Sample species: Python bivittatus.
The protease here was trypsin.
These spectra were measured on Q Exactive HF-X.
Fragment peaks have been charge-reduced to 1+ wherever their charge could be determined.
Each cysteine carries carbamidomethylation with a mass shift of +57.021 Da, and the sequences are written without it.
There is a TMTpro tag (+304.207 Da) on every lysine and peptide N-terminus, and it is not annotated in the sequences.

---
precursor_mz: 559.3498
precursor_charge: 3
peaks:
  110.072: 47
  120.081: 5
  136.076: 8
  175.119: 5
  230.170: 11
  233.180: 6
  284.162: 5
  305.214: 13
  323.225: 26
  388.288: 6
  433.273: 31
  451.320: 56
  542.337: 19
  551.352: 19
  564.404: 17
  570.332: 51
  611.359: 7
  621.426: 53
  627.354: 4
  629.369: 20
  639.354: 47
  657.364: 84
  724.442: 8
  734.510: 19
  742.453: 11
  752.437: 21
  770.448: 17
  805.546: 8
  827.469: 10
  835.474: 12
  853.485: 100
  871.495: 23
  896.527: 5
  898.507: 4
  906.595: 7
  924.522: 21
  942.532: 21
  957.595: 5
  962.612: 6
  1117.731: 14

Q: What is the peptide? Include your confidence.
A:
1) QHSLTALGIK	very strong

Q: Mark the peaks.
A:
110.072: imm(H)
305.214: intact tag
433.273: b1
451.320: y1
542.337: a2
564.404: y2
570.332: b2
621.426: y3
629.369: a3
639.354: b3-H2O
657.364: b3
734.510: y4
742.453: a4
752.437: b4-H2O
770.448: b4
805.546: y5
853.485: b5-H2O
871.495: b5
906.595: y6
924.522: b6-H2O
942.532: b6